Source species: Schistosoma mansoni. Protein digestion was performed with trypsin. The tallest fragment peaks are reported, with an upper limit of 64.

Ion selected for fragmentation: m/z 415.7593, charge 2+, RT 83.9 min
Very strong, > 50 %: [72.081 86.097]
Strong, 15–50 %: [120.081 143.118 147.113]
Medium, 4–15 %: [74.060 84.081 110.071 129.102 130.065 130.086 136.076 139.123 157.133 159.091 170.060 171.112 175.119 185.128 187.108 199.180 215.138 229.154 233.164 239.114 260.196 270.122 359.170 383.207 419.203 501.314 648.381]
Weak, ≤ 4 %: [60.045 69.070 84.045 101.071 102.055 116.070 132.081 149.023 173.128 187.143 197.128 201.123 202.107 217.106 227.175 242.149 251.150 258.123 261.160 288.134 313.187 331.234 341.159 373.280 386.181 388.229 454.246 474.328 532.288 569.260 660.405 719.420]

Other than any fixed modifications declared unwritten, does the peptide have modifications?
No.

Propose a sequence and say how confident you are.
VAWTLIK (near certain, 99%)

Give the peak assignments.
- 72.08: imm(V)
- 74.06: imm(T)
- 84.08: imm(K-NH3)
- 86.10: imm(L/I)
- 129.10: y1-H2O
- 130.09: y1-NH3
- 143.12: a2
- 147.11: y1
- 159.09: imm(W)
- 171.11: b2
- 187.14: int. TL-CO
- 197.13: int. TL-H2O
- 199.18: int. LI-CO
- 215.14: int. TL
- 227.18: int. LI
- 229.15: y4-NH3++
- 258.12: int. AW
- 260.20: y2
- 270.12: int. WT-H2O
- 288.13: int. WT
- 341.16: int. AWT-H2O
- 359.17: int. AWT
- 373.28: y3
- 474.33: y4
- 660.41: y5
Probable co-eluting peptide: LAFLNVR [z=2] - y1 175.12, b2 185.13, y3 388.23, y4 501.31, y5 648.38, y6 719.42